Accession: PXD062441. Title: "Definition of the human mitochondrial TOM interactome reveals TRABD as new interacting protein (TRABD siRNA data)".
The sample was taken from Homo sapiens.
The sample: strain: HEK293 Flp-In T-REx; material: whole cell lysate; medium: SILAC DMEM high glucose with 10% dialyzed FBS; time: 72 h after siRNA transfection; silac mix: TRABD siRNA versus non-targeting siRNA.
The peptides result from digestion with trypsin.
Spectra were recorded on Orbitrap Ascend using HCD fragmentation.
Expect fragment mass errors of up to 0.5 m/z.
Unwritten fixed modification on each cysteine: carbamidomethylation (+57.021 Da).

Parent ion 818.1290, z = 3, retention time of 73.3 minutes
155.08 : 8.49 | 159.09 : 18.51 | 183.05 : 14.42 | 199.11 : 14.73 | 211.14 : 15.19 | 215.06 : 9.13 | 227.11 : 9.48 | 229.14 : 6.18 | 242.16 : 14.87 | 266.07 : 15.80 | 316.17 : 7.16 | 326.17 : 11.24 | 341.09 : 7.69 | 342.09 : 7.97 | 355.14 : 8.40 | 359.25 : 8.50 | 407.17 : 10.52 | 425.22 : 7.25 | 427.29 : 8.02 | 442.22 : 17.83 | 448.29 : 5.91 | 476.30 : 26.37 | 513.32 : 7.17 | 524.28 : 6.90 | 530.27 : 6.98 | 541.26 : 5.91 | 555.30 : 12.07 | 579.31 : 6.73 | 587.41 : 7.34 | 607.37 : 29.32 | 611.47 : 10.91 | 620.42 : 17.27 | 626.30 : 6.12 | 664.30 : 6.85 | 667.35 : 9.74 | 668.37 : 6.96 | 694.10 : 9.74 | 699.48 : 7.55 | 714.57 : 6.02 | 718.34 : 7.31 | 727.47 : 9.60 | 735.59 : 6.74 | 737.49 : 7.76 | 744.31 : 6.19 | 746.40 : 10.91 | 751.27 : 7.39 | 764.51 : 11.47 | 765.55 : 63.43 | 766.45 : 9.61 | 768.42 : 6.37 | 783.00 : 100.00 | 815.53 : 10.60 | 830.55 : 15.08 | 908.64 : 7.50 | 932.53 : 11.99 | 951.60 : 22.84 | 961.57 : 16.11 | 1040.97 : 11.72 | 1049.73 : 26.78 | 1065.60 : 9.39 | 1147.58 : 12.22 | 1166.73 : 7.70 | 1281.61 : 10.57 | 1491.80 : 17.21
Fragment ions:
155.08 y1+
242.16 y2+
341.09 y3+
442.22 y4+
555.30 y5+
765.55 y7+
951.60 y8+
476.30 y8++
1065.60 y9+
1166.73 y10+
1281.61 y11+
1491.80 y13+
746.40 y13++
1049.73 y19++
227.11 b2+
355.14 b3+
620.42 b6+
359.25 b7++
830.55 b8+
961.57 b9+
751.27 b14++
425.22 y4-NH3+
737.49 y13-H2O++
699.48 b7-H2O+
199.11 a2+
159.09 imm W
766.45 y7+ iso1
Candidates:
1) LLQPPAPIMPLDTNWPLLTVSK(+8) (0.99)
Formula: C109[13C]6H186N24[15N]2O30S; Calculated monoisotopic mass: 2451.3691 Da; Protein: Coatomer subunit alpha (COPA, P53621); Location: 794-815; Organism: Homo sapiens